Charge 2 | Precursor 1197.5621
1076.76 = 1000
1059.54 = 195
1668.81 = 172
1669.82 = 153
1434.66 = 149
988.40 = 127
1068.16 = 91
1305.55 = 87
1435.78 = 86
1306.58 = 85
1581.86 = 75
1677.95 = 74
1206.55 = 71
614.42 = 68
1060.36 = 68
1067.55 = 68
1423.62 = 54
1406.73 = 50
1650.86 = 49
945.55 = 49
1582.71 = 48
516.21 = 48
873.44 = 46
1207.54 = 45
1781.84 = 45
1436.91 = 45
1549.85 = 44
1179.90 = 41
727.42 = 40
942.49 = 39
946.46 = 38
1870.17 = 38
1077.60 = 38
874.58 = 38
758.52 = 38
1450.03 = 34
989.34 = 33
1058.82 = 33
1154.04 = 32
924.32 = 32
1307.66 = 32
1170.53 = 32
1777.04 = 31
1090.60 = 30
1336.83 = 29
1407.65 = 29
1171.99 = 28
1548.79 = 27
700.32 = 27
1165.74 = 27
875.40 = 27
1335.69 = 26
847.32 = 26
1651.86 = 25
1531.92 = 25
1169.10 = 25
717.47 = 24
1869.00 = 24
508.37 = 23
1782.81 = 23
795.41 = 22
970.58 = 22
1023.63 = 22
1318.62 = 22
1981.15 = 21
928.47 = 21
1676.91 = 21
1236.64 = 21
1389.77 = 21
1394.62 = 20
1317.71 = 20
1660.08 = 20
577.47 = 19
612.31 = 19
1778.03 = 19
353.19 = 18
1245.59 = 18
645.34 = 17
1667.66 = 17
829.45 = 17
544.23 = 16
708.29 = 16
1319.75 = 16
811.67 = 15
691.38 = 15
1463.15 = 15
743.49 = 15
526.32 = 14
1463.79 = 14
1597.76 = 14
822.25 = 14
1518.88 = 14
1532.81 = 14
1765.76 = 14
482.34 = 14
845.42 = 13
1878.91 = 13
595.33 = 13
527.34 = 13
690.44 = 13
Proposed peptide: EIPDASISFEVFADDLETMEK(+8)
Confidence: secure, 99%
Mods: a heavy SILAC label on K21
Precursor error: +0.9 ppm
Share of listed intensity explained: 62%
Bond coverage: 14 of 20
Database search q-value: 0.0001
From protein: Transaldolase (NWMN_1672, A0A0H3K955)
Residues: 55-75
Observed mass: 2393.110 Da
Interpreted peaks: 508.37: b5-H2O, 516.21: y4, 595.33: b6-H2O, 645.34: y5, 758.52: y6, 795.41: b8-H2O, 873.44: y7, 942.49: b9-H2O, 988.40: y8, 989.34: y8 iso1, 1059.54: y9, 1060.36: y9 iso1, 1076.76: y19++, 1170.53: b11-H2O, 1206.55: y10, 1207.54: y10 iso1, 1305.55: y11, 1306.58: y11 iso1, 1317.71: b12-H2O, 1335.69: b12, 1406.73: b13, 1407.65: b13 iso1, 1434.66: y12, 1435.78: y12 iso1, 1581.86: y13, 1582.71: y13 iso1, 1650.86: y14-H2O, 1651.86: y14-H2O iso1, 1668.81: y14, 1669.82: y14 iso1, 1781.84: y15, 1782.81: y15 iso1, 1869.00: y16, 1878.91: b17

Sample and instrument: Sample organism: Staphylococcus aureus subsp. aureus str. Newman. Sample conditions: strain: Newman; material: cells; medium: chemically defined medium without methionine; treatment: methionine addition after methionine deprivation; dose: 10 mM methionine. The protease here was trypsin. Fragments were measured at unit resolution, so match them within 0.5 m/z.